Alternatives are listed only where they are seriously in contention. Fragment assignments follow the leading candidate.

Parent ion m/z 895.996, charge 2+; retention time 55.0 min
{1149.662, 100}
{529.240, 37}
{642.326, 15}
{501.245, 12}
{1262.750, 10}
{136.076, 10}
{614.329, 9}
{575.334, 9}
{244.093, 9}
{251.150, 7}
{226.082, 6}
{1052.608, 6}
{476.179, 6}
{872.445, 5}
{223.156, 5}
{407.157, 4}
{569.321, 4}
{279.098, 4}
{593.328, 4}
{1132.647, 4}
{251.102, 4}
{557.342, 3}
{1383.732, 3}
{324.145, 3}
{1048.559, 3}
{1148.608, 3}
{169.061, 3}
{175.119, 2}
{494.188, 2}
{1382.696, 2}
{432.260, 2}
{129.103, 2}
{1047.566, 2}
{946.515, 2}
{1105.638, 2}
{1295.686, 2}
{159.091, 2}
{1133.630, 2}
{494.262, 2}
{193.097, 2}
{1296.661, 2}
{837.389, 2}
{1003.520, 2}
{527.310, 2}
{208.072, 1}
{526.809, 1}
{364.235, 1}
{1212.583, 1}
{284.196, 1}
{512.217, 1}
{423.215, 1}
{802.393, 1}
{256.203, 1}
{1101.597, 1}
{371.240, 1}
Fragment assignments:
175.12	y1 +R
557.34	y5
1052.61	y9
526.81	y9++
1149.66	y10 +P
575.33	y10++
1262.75	y11 +L
279.10	b2 +DY
529.24	b4 +LH
642.33	b5 +L
371.24	y3-H2O
1132.65	y10-NH3
251.10	a2
501.25	a4
614.33	a5
223.16	int LH-CO
251.15	int LH
364.24	int LHL
494.26	int LPPE(cam)
593.33	int PPE(cam)IV
136.08	imm. Y
First choice: DYLHLPPE(cam)IVPATLR
How sure: doubtful, 35%
Neutral mass: 1789.977 Da

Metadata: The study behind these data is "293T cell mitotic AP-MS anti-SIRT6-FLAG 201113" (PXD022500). Source species: Homo sapiens. Recorded for this sample: strain: HEK293T; material: cells; treatment: paclitaxel (mitotic arrest); time: mitosis; medium: DMEM with 10% fetal bovine serum; extract: anti-FLAG immunoprecipitation, in-gel digest. Protease used: trypsin. Run on Q Exactive HF, fragmented with HCD.